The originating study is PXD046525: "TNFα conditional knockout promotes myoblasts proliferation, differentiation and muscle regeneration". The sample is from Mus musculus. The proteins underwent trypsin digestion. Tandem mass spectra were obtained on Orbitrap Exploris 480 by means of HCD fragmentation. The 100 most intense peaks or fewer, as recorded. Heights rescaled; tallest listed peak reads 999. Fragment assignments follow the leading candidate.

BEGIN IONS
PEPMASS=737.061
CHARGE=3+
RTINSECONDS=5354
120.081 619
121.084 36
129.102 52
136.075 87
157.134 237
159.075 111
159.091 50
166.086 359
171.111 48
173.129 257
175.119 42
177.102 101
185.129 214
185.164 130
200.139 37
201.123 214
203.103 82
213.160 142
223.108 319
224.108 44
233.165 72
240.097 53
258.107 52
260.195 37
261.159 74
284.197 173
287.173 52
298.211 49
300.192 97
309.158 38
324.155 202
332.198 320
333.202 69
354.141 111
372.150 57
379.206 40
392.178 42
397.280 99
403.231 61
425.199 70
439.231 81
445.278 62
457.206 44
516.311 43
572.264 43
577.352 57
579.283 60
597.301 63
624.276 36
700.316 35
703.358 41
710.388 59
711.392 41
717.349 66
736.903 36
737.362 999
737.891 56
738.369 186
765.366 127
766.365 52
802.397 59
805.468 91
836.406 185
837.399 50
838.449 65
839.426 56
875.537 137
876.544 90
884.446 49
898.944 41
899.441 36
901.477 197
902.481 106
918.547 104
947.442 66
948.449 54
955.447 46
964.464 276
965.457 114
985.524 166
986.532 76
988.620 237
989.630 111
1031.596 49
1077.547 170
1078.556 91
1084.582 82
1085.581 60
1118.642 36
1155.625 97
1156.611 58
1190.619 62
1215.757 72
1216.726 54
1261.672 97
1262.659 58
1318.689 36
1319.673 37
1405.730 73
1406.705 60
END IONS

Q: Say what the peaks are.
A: 175.12 y1 | 597.30 y5 | 710.39 y6 | 838.45 y7 | 985.52 y8 | 1084.58 y9 | 1155.63 y10 | 1318.69 y11 | 1405.73 y12 | 703.36 y12²⁺ | 898.94 y15²⁺ | 201.12 b2 | 300.19 b3 | 173.13 a2 | 392.18 int. LDY | 120.08 F immonium | 136.08 Y immonium | 121.08 F immonium+i | 711.39 y6+i | 899.44 y15²⁺+i | 986.53 y8+i | 1085.58 y9+i

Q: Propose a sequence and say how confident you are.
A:
- SLVLDYLSYAVFQLGDLHR, 99%

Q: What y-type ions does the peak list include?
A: y1, y5, y6, y7, y8, y9, y10, y11, y12 and y15.

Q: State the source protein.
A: Prolyl 4-hydroxylase subunit alpha-2 (P4ha2, Q60716), residues 209 to 227.

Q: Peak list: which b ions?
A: b2 and b3.